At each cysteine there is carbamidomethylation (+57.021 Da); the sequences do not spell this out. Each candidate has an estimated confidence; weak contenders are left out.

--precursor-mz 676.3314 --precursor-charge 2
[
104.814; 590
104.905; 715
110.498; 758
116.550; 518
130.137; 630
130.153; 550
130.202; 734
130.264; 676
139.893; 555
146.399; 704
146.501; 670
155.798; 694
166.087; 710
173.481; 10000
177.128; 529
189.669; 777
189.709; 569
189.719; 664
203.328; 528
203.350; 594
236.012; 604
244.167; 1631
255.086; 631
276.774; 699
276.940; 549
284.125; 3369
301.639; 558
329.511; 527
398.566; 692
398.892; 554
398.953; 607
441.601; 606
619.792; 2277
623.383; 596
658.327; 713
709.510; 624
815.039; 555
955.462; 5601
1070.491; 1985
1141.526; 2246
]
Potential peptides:
1. LPADPAEMGPEPK | confident
Mods: none
Precursor mass error: -0.5 ppm
Matched intensity: 37%
Backbone bonds with an ion: 6 of 12
From protein: Lipoprotein, putative (DVU_0148, Q72FR5)
Taxon: Nitratidesulfovibrio vulgaris
Ion assignments:
[
104.814; 590 <unknown>
104.905; 715 <unknown>
110.498; 758 <unknown>
116.550; 518 <unknown>
130.137; 630 <unknown>
130.153; 550 <unknown>
130.202; 734 <unknown>
130.264; 676 <unknown>
139.893; 555 <unknown>
146.399; 704 <unknown>
146.501; 670 <unknown>
155.798; 694 <unknown>
166.087; 710 <unknown>
173.481; 10000 <unknown>
177.128; 529 <unknown>
189.669; 777 <unknown>
189.709; 569 <unknown>
189.719; 664 <unknown>
203.328; 528 <unknown>
203.350; 594 <unknown>
236.012; 604 <unknown>
244.167; 1631 <y2>
255.086; 631 <unknown>
276.774; 699 <unknown>
276.940; 549 <unknown>
284.125; 3369 <int(PAD)>
301.639; 558 <unknown>
329.511; 527 <unknown>
398.566; 692 <unknown>
398.892; 554 <unknown>
398.953; 607 <unknown>
441.601; 606 <unknown>
619.792; 2277 <y12 2+>
623.383; 596 <unknown>
658.327; 713 <y6>
709.510; 624 <unknown>
815.039; 555 <unknown>
955.462; 5601 <y9>
1070.491; 1985 <y10>
1141.526; 2246 <y11>
]

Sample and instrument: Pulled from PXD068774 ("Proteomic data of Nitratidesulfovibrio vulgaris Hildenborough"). Biological source: Nitratidesulfovibrio vulgaris str. Hildenborough. Sample details: strain: Hildenborough DSM 644; material: whole cell pellet; treatment: no sulfamethoxazole; dose: 0 µM; medium: hydrogen, acetate, sulfate; time: day 31, late stationary phase; extract: tryptic digest of crude extract. Digested with trypsin. Spectra were recorded on Orbitrap Fusion using HCD fragmentation.